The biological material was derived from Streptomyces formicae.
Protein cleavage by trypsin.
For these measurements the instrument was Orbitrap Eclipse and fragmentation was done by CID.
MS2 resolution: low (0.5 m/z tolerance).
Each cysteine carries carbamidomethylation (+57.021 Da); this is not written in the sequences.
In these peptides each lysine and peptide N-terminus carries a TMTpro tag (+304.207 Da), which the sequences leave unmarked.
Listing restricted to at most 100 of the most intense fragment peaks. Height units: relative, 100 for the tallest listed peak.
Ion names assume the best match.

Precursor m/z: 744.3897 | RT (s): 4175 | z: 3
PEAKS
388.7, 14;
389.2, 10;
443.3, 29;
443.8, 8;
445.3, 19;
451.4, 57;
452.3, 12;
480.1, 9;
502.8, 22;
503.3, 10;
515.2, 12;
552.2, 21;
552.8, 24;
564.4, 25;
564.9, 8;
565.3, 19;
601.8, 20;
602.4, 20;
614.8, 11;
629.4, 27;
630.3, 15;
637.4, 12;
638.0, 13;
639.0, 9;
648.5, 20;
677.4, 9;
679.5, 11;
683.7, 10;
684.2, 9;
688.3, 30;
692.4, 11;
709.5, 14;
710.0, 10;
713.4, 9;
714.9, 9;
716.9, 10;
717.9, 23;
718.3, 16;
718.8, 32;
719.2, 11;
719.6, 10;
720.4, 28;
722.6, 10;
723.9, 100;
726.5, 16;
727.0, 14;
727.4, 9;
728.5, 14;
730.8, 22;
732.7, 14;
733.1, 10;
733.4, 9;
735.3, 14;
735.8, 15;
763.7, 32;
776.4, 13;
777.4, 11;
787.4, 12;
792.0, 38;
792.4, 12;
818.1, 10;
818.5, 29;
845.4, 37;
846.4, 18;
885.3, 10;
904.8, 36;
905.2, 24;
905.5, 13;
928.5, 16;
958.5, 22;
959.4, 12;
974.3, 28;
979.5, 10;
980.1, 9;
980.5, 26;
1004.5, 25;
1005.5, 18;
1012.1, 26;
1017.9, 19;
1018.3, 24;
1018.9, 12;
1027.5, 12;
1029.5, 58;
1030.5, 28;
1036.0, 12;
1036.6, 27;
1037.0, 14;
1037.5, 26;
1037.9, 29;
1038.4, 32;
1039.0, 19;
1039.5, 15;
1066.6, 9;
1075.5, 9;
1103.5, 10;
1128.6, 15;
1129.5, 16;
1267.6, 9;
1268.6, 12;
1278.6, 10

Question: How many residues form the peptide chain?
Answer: Residue count: 19.

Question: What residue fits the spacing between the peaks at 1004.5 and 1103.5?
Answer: The separation is 99.0, consistent with valine (V) at residue mass 99.1.

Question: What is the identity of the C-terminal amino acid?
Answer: R, arginine.

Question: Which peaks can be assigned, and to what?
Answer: y5 (629.4) | y7 +TD (845.4) | y8 +L (958.5) | y9 +A (1029.5) | y9²⁺ (515.2) | y10 +V (1128.6) | y10²⁺ (564.9) | y13²⁺ +LDV (728.5) | y15²⁺ +AG (792.4) | b4 (648.5) | b6 +AG (776.4) | b8 +LD (1004.5) | b9 +V (1103.5) | b11²⁺ +VA (637.4) | y5+i (630.3) | y7+i (846.4) | y8+i (959.4) | b8+i (1005.5) | y9+i (1030.5)

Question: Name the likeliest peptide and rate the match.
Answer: NASAAGLDVVALTDHDTTR (99%)

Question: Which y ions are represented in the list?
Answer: y5, y7, y8, y9, y10, y13 and y15.

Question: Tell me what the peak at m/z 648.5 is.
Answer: m/z 648.5 represents b4, namely the first 4 residues (NASA), charge 1+.

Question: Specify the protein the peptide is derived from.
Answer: Putative metal-dependent phosphoesterases (PHP family) (KY5_5268, A0A291QFJ5), residues 24 to 42.

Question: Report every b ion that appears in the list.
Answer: b4, b6, b8, b9 and b11.